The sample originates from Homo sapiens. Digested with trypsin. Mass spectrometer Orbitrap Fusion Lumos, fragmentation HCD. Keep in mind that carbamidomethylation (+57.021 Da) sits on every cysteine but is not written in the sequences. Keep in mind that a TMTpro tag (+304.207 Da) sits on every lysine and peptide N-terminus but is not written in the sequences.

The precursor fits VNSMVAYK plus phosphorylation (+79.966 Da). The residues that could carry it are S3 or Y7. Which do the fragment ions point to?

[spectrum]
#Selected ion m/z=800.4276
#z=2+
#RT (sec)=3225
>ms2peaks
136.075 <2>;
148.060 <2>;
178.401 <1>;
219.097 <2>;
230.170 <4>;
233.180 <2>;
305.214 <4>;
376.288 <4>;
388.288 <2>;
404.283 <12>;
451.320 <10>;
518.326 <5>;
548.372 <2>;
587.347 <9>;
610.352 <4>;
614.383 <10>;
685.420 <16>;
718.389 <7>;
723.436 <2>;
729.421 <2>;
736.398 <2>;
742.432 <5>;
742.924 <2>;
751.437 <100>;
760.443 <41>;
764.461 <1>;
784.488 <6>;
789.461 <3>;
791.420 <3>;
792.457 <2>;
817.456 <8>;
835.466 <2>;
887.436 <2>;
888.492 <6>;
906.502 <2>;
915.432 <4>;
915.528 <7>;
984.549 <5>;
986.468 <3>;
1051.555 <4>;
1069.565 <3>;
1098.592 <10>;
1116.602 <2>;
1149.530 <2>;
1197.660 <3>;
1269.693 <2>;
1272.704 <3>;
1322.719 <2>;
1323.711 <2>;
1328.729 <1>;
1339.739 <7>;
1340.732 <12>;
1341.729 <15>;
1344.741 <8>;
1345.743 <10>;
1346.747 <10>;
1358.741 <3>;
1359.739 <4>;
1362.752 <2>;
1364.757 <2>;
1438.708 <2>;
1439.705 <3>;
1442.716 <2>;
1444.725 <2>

A modification at S3 accounts for y2 at 614.383, y3 at 685.420 and y5 at 915.528, whereas one at Y7 does not. The modification is placed on S3, which gives VNS[Phospho]MVAYK.

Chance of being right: 0.99
Explained peaks: 136.08 [Imm-Y], 305.21 [tag ion], 376.29 [a1], 404.28 [b1], 451.32 [y1], 518.33 [b2], 587.35 [b3-98], 614.38 [y2], 685.42 [y3], 718.39 [b4-98], 751.44 [prec-98(2+)], 784.49 [y4], 791.42 [prec-18(2+)], 817.46 [b5-98], 887.44 [a5], 888.49 [b6-98], 915.43 [b5], 915.53 [y5], 984.55 [y6-98], 986.47 [b6], 1051.56 [b7-98], 1098.59 [y7-98], 1149.53 [b7]